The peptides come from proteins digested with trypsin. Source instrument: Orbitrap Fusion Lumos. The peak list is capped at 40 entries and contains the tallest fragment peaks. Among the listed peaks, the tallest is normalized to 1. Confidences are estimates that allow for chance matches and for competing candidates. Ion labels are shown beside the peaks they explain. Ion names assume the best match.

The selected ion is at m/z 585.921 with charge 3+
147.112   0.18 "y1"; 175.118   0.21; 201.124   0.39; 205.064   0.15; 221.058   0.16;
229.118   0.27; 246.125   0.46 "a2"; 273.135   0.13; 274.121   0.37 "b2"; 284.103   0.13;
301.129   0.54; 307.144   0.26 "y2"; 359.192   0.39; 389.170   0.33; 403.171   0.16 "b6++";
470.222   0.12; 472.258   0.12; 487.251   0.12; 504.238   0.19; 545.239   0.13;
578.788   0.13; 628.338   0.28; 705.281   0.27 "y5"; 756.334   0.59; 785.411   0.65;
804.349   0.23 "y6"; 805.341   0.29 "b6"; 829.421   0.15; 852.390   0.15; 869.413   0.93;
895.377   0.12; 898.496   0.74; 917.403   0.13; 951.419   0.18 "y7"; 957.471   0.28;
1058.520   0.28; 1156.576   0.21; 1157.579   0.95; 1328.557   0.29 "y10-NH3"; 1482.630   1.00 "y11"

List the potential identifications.
SWHQEHFVC[+57.0215]THC[+57.0215]K - confident, 99%

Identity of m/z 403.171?
m/z 403.171 is b6++: the first 6 residues (SWHQEH), charge 2+.